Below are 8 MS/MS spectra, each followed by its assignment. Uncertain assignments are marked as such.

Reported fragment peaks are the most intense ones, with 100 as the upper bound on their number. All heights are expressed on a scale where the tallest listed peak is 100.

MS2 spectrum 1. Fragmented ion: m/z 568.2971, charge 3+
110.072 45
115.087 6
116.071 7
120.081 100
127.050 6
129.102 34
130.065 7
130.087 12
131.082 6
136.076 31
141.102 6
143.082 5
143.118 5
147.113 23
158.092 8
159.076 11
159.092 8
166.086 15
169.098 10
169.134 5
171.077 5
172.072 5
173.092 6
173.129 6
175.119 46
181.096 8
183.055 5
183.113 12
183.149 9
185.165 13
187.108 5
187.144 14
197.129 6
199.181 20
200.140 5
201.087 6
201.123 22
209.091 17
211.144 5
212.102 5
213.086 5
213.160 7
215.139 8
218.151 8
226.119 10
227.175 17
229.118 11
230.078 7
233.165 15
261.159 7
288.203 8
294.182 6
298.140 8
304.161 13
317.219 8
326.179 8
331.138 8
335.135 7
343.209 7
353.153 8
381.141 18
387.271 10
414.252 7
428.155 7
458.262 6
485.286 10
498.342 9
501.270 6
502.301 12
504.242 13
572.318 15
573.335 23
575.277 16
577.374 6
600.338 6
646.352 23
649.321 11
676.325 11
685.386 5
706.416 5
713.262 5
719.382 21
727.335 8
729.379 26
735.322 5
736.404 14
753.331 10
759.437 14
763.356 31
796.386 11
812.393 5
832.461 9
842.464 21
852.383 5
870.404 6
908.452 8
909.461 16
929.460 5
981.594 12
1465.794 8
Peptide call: HNTPFSSVLFSAAPAR via the M+1 peak
Confidence in the match: almost certain, 99%
Also possible: nothing close
Modifications: none; Elemental formula: C77H116N22O22; Calculated monoisotopic mass: 1700.8635 Da; Order taken from the database: H1-T3, P4-V8, P14-A15
Explained peaks: 110.07 -> immonium H, 120.08 -> immonium F, 158.09 -> y1-NH3, 175.12 -> y1, 326.18 -> y3-NH3, 343.21 -> y3, 353.15 -> b3, 414.25 -> y4, 485.29 -> y5, 501.27 -> y10-NH3++, 572.32 -> y6, 719.38 -> y7, 753.33 -> b7-H2O, 832.46 -> y8, 852.38 -> b8-H2O, 870.40 -> b8

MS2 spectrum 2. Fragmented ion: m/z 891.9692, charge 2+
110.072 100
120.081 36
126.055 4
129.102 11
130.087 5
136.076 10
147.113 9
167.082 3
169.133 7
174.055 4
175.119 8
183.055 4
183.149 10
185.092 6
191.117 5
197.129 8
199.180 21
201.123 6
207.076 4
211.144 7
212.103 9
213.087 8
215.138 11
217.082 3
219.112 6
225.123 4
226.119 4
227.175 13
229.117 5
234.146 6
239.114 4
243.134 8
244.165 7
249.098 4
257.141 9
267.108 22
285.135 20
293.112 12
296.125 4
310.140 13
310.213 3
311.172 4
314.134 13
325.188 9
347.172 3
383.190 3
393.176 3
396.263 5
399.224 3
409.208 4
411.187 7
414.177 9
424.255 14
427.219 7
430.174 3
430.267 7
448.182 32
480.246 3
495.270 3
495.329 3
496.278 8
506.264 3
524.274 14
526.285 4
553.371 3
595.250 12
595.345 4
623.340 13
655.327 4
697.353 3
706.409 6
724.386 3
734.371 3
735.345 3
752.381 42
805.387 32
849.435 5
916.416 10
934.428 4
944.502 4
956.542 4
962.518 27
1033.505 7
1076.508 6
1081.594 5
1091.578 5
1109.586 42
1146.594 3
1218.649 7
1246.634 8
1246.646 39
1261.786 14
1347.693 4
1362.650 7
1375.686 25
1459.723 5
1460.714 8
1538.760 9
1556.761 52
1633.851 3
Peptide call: LLPPDTLVEPIFHEY
Confidence in the match: almost certain, 99%
Also possible: nothing close
Modifications: none; Elemental formula: C86H127N17O24; Calculated monoisotopic mass: 1781.9240 Da; Taxon: Spodoptera frugiperda; Order taken from the database: D5-L7, P10-I11, H13-Y15
Explained peaks: 110.07 -> immonium H, 120.08 -> immonium F, 136.08 -> immonium Y, 199.18 -> a2, 227.18 -> b2, 293.11 -> y2-H2O, 296.13 -> internal PDT-H2O, 310.14 -> internal PPD, 314.13 -> internal PDT, 411.19 -> internal PPDT, 414.18 -> internal FHE, 427.22 -> internal PDTL, 430.17 -> y3-H2O, 448.18 -> y3, 495.27 -> internal PIFH, 524.27 -> internal PPDTL, 526.29 -> internal PDTLV, 595.25 -> y4, 623.34 -> internal PPDTLV, 655.33 -> internal PDTLVE, 805.39 -> y6, 916.42 -> y7-H2O, 934.43 -> y7, 1033.51 -> y8, 1362.65 -> y11, 1538.76 -> y13-H2O, 1556.76 -> y13

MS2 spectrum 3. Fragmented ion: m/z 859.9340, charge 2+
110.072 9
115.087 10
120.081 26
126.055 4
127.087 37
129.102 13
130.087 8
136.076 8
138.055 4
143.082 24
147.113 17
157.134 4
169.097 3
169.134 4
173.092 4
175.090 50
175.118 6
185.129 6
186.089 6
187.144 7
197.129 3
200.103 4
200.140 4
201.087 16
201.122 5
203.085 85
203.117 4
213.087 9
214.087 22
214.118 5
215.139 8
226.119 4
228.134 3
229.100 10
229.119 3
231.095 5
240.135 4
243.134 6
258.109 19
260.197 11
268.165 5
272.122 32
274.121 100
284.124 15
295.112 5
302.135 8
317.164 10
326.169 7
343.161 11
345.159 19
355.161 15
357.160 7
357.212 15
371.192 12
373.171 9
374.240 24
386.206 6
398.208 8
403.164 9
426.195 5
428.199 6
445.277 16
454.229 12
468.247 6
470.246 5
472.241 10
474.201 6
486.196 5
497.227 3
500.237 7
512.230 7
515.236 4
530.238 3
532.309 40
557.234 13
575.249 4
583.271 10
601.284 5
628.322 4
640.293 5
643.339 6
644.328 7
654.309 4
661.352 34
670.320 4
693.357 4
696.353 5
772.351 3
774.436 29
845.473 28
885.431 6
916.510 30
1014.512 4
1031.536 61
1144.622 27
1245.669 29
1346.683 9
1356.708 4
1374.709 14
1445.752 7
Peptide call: AMAAETIDAAIESANLK
Confidence in the match: almost certain, 99%
Also possible: nothing close
Modifications: none; Elemental formula: C72H123N19O27S; Calculated monoisotopic mass: 1717.8557 Da; Order taken from the database: A1-M2
Explained peaks: 115.09 -> internal AA-CO, 129.10 -> y1-H2O, 130.09 -> y1-NH3, 143.08 -> internal AA, 147.11 -> y1, 157.13 -> internal AI-CO, 173.09 -> internal AE-CO, 175.09 -> a2, 185.13 -> internal AI, 186.09 -> internal AN, 187.14 -> internal TI-CO, 197.13 -> internal TI-H2O, 200.14 -> internal NL-CO, 201.09 -> internal AE, 201.12 -> internal ID-CO, 203.09 -> b2, 213.09 -> internal ET-H2O, 215.14 -> internal TI, 228.13 -> internal NL, 229.12 -> internal ID, 231.10 -> internal ET, 243.13 -> internal IE, 258.11 -> internal DAA, 260.20 -> y2, 272.12 -> internal AAE, 274.12 -> b3, 284.12 -> internal AET-H2O, 302.14 -> internal AET, 317.16 -> a4, 345.16 -> b4, 357.21 -> y3-NH3, 371.19 -> internal IDAA, 373.17 -> internal AAET, 374.24 -> y3, 386.21 -> internal SANL, 403.16 -> internal MAAE, 445.28 -> y4, 474.20 -> b5, 532.31 -> y5, 557.23 -> b6-H2O, 575.25 -> b6, 643.34 -> y6-H2O, 644.33 -> y6-NH3, 661.35 -> y6, 670.32 -> b7-H2O, 774.44 -> y7, 845.47 -> y8, 916.51 -> y9, 1014.51 -> y10-NH3, 1031.54 -> y10, 1144.62 -> y11, 1245.67 -> y12, 1356.71 -> y13-H2O, 1374.71 -> y13, 1445.75 -> y14

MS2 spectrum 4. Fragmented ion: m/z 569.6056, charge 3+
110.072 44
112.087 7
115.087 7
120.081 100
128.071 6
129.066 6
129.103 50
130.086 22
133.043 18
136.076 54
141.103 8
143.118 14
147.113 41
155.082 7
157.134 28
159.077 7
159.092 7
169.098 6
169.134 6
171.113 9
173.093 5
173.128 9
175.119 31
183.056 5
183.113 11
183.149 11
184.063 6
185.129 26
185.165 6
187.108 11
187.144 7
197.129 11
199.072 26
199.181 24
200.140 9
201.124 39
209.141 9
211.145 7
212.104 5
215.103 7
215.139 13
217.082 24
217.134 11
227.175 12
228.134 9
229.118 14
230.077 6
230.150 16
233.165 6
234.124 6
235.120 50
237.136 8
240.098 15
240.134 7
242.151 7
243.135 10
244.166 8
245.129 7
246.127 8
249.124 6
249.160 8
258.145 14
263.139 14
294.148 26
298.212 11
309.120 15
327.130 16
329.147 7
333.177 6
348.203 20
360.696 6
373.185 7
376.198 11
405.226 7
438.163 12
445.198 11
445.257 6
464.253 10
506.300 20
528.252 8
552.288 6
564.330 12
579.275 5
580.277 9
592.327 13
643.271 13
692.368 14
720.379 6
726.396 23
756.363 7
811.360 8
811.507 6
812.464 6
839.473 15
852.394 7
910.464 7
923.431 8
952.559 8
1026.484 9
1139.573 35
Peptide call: PHIPFQAC[Carbamidomethyl]LDSFM[Oxidation]K
Confidence in the match: almost certain, 99%
Also possible: nothing close
Modifications: carbamidomethylation on C8 and oxidation on M13; Elemental formula: C77H115N19O21S2; Calculated monoisotopic mass: 1705.7956 Da; Order taken from the database: P1-H2, A7-C8, S11-F12
Explained peaks: 110.07 -> immonium H, 120.08 -> immonium F, 129.10 -> y1-H2O, 130.09 -> y1-NH3, 133.04 -> immonium C(cam), 147.11 -> y1, 230.15 -> y2-CH4SO, 235.12 -> b2, 294.15 -> y2, 348.20 -> b3, 360.70 -> b6++, 373.19 -> internal PFQ, 445.26 -> b4, 464.25 -> y4-CH4SO, 528.25 -> y4, 564.33 -> a5, 579.28 -> y5-CH4SO, 592.33 -> b5, 643.27 -> y5, 692.37 -> y6-CH4SO, 720.38 -> b6, 756.36 -> y6, 852.39 -> y7-CH4SO, 923.43 -> y8-CH4SO

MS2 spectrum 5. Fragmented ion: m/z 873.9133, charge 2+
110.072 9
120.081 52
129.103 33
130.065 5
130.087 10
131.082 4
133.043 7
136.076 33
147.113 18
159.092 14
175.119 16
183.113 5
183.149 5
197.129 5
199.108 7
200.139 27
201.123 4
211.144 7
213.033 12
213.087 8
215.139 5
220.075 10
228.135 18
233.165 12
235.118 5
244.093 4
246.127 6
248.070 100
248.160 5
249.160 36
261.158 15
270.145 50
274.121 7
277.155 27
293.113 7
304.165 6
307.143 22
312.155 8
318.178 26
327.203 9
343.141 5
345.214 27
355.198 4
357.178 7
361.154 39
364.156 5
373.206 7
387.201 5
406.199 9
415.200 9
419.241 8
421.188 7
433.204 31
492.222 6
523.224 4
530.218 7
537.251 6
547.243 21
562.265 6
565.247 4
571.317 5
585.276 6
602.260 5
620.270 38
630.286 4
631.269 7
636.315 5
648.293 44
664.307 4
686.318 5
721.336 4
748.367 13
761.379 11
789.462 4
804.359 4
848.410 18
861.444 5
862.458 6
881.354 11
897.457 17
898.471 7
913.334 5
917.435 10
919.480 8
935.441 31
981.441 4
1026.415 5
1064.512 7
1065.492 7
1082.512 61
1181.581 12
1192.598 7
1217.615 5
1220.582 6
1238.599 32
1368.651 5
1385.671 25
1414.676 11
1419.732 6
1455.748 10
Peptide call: SC[Carbamidomethyl]IFGVFSSITNN[Deamidated]GNK via the M+1 peak
Confidence in the match: more likely than not, 70%
Also possible: nothing close
Explained peaks: 120.08 -> immonium F, 129.10 -> y1-H2O, 130.09 -> y1-NH3, 133.04 -> immonium C(cam), 147.11 -> y1, 183.11 -> internal SI-H2O, 197.13 -> internal IT-H2O, 201.12 -> internal SI, 215.14 -> internal IT, 220.08 -> a2, 246.13 -> internal C[Carbamidomethyl]I-CO, 248.07 -> b2, 261.16 -> y2, 274.12 -> internal C[Carbamidomethyl]I, 304.17 -> internal FGV, 318.18 -> y3, 343.14 -> b3-H2O, 361.15 -> b3, 421.19 -> internal C[Carbamidomethyl]IF, 433.20 -> y4, 530.22 -> y5-NH3, 537.25 -> a5, 547.24 -> y5, 565.25 -> b5, 630.29 -> y6-H2O, 631.27 -> y6-NH3, 636.32 -> a6, 648.29 -> y6, 664.31 -> b6, 761.38 -> y7, 848.41 -> y8, 917.44 -> y9-H2O, 935.44 -> y9, 1064.51 -> y10-H2O, 1065.49 -> y10-NH3, 1082.51 -> y10, 1181.58 -> y11, 1220.58 -> y12-H2O, 1238.60 -> y12, 1368.65 -> y13-NH3, 1385.67 -> y13

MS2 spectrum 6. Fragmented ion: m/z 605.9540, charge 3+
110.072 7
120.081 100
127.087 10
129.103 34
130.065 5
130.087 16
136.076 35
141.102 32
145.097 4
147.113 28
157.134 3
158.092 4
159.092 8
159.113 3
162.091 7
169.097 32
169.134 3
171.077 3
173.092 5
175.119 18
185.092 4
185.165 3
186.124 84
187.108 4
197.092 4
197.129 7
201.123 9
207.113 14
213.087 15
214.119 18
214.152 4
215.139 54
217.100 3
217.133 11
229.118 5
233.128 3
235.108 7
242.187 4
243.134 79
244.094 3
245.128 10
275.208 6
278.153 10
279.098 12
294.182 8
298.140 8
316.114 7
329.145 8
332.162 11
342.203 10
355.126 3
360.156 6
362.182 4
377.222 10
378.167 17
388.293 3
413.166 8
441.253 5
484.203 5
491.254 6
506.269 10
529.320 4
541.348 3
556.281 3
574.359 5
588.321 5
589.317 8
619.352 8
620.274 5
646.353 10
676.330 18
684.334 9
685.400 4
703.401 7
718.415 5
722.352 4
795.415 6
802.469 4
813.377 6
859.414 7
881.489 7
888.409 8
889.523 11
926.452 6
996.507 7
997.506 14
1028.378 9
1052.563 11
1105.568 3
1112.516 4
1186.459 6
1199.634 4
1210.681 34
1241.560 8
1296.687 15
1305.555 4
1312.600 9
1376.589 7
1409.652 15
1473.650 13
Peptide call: LEVPAEDAMHEM[Oxidation]WLK via the M+1 peak
Confidence in the match: highly likely, 85%
Also possible: LEVPAEDAMHEMW[Oxidation]LK via the M+1 peak, less likely, 15%
Modifications: oxidation on M12; Elemental formula: C80H123N19O25S2; Calculated monoisotopic mass: 1813.8379 Da; Taxon: Spodoptera frugiperda; Order taken from the database: L1-E2, E6-M9, E11-L14
Explained peaks, taking the likeliest candidate: 110.07 -> immonium H, 129.10 -> y1-H2O, 130.09 -> y1-NH3, 147.11 -> y1, 159.09 -> immonium W, 215.14 -> a2, 242.19 -> y2-H2O, 243.13 -> b2, 298.14 -> internal PAE, 316.11 -> internal AED, 342.20 -> b3, 413.17 -> internal PAED, 484.20 -> internal PAEDA, 722.35 -> y5, 795.42 -> y6-CH4SO, 859.41 -> y6, 926.45 -> y7-CH4SO, 1112.52 -> y9-CH4SO, 1241.56 -> y10-CH4SO, 1305.56 -> y10, 1312.60 -> y11-CH4SO, 1376.59 -> y11, 1409.65 -> y12-CH4SO, 1473.65 -> y12

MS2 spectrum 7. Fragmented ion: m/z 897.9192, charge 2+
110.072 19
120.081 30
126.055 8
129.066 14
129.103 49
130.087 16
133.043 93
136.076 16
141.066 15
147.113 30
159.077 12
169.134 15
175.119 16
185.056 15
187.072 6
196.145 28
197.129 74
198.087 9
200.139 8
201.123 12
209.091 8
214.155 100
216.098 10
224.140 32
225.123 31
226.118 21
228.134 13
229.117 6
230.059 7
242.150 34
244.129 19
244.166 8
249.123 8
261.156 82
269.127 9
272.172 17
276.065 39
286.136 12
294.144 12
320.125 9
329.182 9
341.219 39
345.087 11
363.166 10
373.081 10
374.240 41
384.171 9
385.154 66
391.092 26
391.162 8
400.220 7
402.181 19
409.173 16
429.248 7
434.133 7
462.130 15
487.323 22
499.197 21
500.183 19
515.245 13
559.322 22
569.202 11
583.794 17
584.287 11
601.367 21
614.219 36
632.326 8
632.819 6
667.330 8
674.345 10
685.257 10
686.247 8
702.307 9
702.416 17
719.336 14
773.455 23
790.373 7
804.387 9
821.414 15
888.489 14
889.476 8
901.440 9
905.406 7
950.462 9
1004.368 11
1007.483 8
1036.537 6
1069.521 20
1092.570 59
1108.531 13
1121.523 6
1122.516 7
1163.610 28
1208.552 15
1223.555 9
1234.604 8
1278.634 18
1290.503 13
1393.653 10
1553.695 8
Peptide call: QLC[Carbamidomethyl]DN[Deamidated]AGFDATNLLNK
Confidence in the match: almost certain, 99%
Also possible: nothing close
Modifications: carbamidomethylation on C3 and deamidation on N5; Elemental formula: C75H119N21O28S; Calculated monoisotopic mass: 1793.8254 Da; Order taken from the database: Q1-L2, G7-D9
Explained peaks: 120.08 -> immonium F, 129.07 -> internal AG, 129.10 -> y1-H2O, 130.09 -> y1-NH3, 133.04 -> immonium C(cam), 147.11 -> y1, 159.08 -> internal N[Deamidated]A-CO, 187.07 -> internal N[Deamidated]A, 198.09 -> internal TN-H2O, 200.14 -> internal NL-CO, 214.16 -> a2, 216.10 -> internal TN, 224.14 -> b2-H2O, 225.12 -> b2-NH3, 228.13 -> internal NL, 242.15 -> b2, 244.13 -> y2-NH3, 261.16 -> y2, 276.07 -> internal C[Carbamidomethyl]D, 320.13 -> internal GFD, 329.18 -> internal TNL, 341.22 -> internal NLL, 374.24 -> y3, 384.17 -> b3-H2O, 385.15 -> b3-NH3, 391.09 -> internal C[Carbamidomethyl]DN[Deamidated], 391.16 -> internal N[Deamidated]AGF, 400.22 -> internal ATNL, 402.18 -> b3, 462.13 -> internal C[Carbamidomethyl]DN[Deamidated]A, 487.32 -> y4, 499.20 -> b4-H2O, 500.18 -> b4-NH3, 601.37 -> y5, 614.22 -> b5-H2O, 685.26 -> b6-H2O, 686.25 -> b6-NH3, 702.42 -> y6, 773.46 -> y7, 1092.57 -> y10, 1163.61 -> y11, 1278.63 -> y12, 1290.50 -> b12-H2O, 1393.65 -> y13, 1553.70 -> y14

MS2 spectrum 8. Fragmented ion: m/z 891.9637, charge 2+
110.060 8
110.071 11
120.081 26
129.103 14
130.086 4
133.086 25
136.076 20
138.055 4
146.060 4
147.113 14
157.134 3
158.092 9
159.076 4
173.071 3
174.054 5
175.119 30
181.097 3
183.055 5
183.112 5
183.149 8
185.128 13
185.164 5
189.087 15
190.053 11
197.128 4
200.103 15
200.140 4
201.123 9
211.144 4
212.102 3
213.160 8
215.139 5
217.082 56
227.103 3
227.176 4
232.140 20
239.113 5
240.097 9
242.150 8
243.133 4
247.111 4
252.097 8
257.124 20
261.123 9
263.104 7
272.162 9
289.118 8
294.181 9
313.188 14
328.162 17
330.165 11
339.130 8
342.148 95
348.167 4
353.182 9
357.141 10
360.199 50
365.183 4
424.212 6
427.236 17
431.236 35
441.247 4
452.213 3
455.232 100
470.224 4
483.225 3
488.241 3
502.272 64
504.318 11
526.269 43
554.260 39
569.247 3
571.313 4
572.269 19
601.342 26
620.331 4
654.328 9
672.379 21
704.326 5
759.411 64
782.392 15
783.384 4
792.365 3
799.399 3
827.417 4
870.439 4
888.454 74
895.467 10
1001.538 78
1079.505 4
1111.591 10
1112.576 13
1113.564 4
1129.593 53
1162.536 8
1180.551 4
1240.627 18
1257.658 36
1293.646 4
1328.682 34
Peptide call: C[Pyro-carbamidomethyl]VVLAQQLESAVAAGAGR
Confidence in the match: more likely than not, 70%
Also possible: nothing close
Explained peaks: 157.13 -> internal LA-CO, 158.09 -> y1-NH3, 159.08 -> internal SA, 175.12 -> y1, 185.13 -> internal LA, 185.16 -> internal VL-CO, 189.09 -> internal ES-CO, 200.10 -> internal AQ, 213.16 -> internal VL, 215.14 -> internal LE-CO, 217.08 -> internal ES, 232.14 -> y2, 242.15 -> internal QL, 243.13 -> internal LE, 257.12 -> internal QQ, 313.19 -> internal LAQ, 328.16 -> internal AQQ, 330.17 -> internal LES, 342.15 -> b3, 360.20 -> y4, 427.24 -> a4, 431.24 -> y5, 441.25 -> internal LAQQ, 455.23 -> b4, 502.27 -> y6, 526.27 -> b5, 601.34 -> y7, 620.33 -> y13-H2O++, 654.33 -> b6, 672.38 -> y8, 759.41 -> y9, 782.39 -> b7, 870.44 -> y10-H2O, 888.45 -> y10, 895.47 -> b8, 1001.54 -> y11, 1111.59 -> y12-H2O, 1112.58 -> y12-NH3, 1129.59 -> y12, 1240.63 -> y13-NH3, 1257.66 -> y13, 1328.68 -> y14

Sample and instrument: The study's record names Spodoptera frugiperda and Trichoplusia ni. Digestion: trypsin. Peaks come from MaxQuant's processed lists, in which most multiply charged fragments are given as 1+.